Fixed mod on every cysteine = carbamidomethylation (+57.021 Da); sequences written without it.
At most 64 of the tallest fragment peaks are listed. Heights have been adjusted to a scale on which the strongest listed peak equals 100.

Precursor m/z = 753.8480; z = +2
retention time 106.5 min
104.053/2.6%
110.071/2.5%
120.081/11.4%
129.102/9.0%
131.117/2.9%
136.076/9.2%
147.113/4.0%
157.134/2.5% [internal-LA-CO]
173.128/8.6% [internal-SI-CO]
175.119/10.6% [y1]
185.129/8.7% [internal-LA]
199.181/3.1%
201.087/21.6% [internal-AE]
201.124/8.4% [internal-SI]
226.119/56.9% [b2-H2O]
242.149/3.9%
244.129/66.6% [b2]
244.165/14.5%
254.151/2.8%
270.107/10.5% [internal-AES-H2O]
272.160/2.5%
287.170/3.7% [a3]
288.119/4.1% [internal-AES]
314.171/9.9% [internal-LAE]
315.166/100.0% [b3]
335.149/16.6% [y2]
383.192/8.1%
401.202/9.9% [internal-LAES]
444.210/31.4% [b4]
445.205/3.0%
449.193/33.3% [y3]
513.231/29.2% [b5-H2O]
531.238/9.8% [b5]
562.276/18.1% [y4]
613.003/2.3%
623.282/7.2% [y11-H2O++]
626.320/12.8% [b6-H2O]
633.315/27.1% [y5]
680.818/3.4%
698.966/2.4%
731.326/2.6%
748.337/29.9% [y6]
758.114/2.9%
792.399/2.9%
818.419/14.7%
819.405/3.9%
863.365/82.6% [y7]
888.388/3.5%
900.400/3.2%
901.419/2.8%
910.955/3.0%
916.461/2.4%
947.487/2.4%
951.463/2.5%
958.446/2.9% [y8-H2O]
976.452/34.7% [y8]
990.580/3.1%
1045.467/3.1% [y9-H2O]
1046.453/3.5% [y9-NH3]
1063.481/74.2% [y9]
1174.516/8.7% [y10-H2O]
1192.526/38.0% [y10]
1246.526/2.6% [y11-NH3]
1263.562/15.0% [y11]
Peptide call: (+43.01)-SLAESIDDALNCR
Assignment confidence: 0.99
Lower-ranked matches: none in contention
PTMs: carbamylation on the N-terminus
Elemental formula: C59H99N19O25S
Theoretical neutral mass: 1505.6780 Da
Explained intensity: 85%
Bonds covered: 11 of 12
Species: Homo sapiens
Observed mass: 1505.681 Da

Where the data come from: The sample was prepared from Homo sapiens. The sample: strain: U2OS; treatment: untreated; time: 0 h; extract: His10-SUMO-2 conjugate purification (denaturing). Enzymatic digestion was performed using trypsin. Frag. method: HCD.